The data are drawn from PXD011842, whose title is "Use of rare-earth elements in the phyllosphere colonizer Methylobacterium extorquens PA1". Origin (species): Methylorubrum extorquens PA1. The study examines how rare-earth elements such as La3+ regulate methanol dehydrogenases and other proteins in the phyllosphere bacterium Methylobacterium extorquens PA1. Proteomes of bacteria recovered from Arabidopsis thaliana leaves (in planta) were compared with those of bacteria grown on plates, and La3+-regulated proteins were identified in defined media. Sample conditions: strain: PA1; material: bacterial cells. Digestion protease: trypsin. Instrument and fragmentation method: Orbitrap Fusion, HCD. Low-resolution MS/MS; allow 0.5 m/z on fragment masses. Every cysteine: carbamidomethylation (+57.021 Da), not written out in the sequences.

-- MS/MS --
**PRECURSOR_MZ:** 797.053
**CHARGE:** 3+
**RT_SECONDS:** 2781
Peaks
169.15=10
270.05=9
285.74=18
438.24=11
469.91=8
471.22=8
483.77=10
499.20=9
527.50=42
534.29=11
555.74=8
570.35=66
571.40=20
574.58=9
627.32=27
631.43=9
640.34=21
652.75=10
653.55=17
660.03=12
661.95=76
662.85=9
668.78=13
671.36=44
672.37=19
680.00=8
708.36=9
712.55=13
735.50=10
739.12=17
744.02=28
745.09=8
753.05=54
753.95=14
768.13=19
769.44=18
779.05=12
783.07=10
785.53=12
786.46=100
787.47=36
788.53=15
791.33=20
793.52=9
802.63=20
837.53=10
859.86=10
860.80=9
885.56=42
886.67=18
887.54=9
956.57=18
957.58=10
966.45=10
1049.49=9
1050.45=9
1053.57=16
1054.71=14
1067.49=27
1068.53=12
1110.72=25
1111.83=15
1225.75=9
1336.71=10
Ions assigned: {"y6": 570.35, "y6^2+": 285.74, "y7 +T": 671.36, "y8 +D": 786.46, "y9 +V": 885.56, "y10 +A": 956.57, "y11 +P": 1053.57, "y11^2+": 527.50, "y12 +G": 1110.72, "y12^2+": 555.74, "y13 +D": 1225.75, "y14^2+ +P": 661.95, "y15^2+ +T": 712.55, "b4": 499.20, "b5 +K": 627.32, "b7 +PI": 837.53, "b8 +E": 966.45, "b8^2+": 483.77, "b9 +T": 1067.49, "b9^2+": 534.29, "b11^2+ +PD": 640.34, "b12 +G": 1336.71, "b12^2+": 668.78, "b14^2+ +PA": 753.05, "b15^2+ +V": 802.63, "b16^2+ +D": 859.86, "y8-NH3": 769.44, "b9-H2O": 1049.49, "b12-H2O^2+": 660.03, "b13-H2O^2+": 708.36, "b14-H2O^2+": 744.02, "b15-H2O^2+": 793.52, "a4": 471.22, "b11-H2O^2+ or y19^3+": 631.43, "p-H2O^3+": 791.33, "y6 iso1": 571.40, "y7 iso1": 672.37, "y8 iso1": 787.47, "y9 iso1": 886.67, "y10 iso1": 957.58, "b9 iso1": 1068.53, "y12 iso1": 1111.83}
Candidate: MDDHKPIETPDGPAVDTPGIGAR (99%)
Calculated monoisotopic mass: 2388.1380 Da
Explained intensity: 79%
Species: Methylorubrum extorquens
Neutral mass: 2388.137 Da
Residues whose order the peaks leave open: M1-H4, P6-I7, P18-R23